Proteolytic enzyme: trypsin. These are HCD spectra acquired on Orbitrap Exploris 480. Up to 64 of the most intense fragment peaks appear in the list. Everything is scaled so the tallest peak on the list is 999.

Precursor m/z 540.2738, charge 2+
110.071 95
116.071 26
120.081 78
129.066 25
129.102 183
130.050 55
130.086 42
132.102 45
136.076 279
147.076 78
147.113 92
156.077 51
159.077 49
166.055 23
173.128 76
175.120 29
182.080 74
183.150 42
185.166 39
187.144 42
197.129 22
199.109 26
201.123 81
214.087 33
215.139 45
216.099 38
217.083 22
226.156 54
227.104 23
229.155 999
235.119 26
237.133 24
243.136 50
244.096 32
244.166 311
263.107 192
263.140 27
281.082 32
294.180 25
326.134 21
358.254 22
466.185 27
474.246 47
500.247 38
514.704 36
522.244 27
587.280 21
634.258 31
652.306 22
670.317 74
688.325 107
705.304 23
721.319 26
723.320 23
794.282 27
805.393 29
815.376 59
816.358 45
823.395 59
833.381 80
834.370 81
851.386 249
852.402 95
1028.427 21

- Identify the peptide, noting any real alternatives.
  KQQDSTYPI
P(correct): 0.99

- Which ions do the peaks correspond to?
  y1 at 132.102, imm. Y at 136.076, int. QD-CO at 216.099, y2 at 229.155, int. QD at 244.096, b4 at 500.247, b5 at 587.280, b6-H2O at 670.317, b6 at 688.325, y7 at 823.395, b7-H2O at 833.381, b7-NH3 at 834.370, b7 at 851.386

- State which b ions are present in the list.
  b4, b5, b6 and b7.

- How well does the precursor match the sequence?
  Calculated m/z 540.2720 implies an error of +3.3 ppm.

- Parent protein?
  Dolichyl-diphosphooligosaccharide--protein glycosyltransferase subunit STT3A (stt3a, Q7ZUY9), residues 444 to 452.

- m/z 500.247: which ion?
  Ion b4 is the peak at m/z 500.247: the first 4 residues (KQQD), charge 1+.